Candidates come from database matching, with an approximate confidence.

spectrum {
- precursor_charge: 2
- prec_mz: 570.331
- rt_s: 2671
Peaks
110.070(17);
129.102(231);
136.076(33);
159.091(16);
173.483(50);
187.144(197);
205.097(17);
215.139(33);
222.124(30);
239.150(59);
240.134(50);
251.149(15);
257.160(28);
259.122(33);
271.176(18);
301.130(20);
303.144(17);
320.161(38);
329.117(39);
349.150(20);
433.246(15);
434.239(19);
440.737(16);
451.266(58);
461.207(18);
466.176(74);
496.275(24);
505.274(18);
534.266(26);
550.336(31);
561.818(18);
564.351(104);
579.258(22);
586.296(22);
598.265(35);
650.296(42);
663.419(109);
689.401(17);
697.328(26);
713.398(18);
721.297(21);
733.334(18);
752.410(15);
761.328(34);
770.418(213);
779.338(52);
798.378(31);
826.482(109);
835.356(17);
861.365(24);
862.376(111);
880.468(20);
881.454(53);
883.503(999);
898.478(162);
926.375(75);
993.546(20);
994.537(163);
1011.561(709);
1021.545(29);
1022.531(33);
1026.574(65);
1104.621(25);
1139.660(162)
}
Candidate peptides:
1. KQGYVIYRI: 0.99
Formula: C54H86N14O13; Share of listed intensity explained: 57%; Cleavages seen: 6 of 8; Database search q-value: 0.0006; Taxon: Homo sapiens; Precursor neutral mass: 1138.647 Da; Residues whose order the peaks leave open: Y7-I9
Fragment assignments: 136.076 = immonium Y | 239.150 = b2-H2O | 240.134 = b2-NH3 | 257.160 = b2 | 271.176 = y2-NH3 | 320.161 = internal GYV | 349.150 = internal QGY | 433.246 = internal GYVI | 434.239 = y3-NH3 | 451.266 = y3 | 496.275 = b8-NH3²⁺ | 561.818 = precursor-NH3²⁺ | 564.351 = y4 | 663.419 = y5 | 689.401 = b6 | 826.482 = y6 | 883.503 = y7 | 994.537 = y8-NH3 | 1011.561 = y8 | 1139.660 = precursor

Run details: The material is from Homo sapiens. Sample conditions: run type: fraction series; strain: SK-N-MC expressing HLA-A*02:01; material: cells; health: Ewing sarcoma; treatment: untreated; extract: HLA class I peptides (bb7.2 immunoprecipitation); fraction: 10. These peptides were analyzed without prior protease digestion. MS instrument: Orbitrap Fusion.